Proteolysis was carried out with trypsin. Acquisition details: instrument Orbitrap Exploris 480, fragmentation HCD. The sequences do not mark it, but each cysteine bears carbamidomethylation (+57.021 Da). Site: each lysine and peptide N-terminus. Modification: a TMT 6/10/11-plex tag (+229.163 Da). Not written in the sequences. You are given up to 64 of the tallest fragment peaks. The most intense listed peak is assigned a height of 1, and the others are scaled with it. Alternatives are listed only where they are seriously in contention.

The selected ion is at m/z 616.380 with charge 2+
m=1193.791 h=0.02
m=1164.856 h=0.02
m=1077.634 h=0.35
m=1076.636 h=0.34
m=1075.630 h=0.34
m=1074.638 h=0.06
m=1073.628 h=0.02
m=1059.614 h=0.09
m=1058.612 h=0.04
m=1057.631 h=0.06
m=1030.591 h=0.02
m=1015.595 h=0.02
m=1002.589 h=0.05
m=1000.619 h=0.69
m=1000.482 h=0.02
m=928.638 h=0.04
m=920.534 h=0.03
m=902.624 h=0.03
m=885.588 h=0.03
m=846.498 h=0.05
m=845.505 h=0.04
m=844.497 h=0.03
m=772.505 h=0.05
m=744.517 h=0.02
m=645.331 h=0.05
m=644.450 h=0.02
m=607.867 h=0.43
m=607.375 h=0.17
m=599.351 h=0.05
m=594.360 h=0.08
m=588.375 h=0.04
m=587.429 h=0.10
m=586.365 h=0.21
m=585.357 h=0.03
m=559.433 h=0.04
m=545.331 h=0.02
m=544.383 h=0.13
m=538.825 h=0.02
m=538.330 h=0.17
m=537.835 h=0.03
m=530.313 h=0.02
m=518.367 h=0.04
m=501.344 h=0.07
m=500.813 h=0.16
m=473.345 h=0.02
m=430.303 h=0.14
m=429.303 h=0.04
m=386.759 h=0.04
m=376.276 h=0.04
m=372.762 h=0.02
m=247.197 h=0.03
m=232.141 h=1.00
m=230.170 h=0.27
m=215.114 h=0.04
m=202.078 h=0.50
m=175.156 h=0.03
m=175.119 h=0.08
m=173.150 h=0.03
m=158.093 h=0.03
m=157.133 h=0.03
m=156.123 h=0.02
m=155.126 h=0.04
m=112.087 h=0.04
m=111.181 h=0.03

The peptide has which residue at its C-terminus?
It is arginine (R).

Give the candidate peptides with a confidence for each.
KGQIDGR, probability 99%

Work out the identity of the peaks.
y2 232.14, b5 1000.62, p-17^2 607.87, tag ion 230.17, p-18^2 607.38, b5^2 500.81, b1 587.43, y1 175.12, b6 1057.63, b3 772.51, y6 645.33, y2-17 215.11, a1 559.43, R-17 immonium 112.09, y1-17 158.09, b4 885.59, b2 644.45, a3 744.52

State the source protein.
alcohol dehydrogenase (AOB46_21300, A0A0N0ITZ9, Chryseobacterium indologenes), residues 329 to 335; the same sequence is also encoded elsewhere (other genes: 2).

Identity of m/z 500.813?
The annotation at m/z 500.813 is b5^2, which stands for the first 5 residues (KGQID), charge 2+.

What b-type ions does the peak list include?
b1, b2, b3, b4, b5 and b6.

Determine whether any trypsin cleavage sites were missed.
1 left uncut: after K1.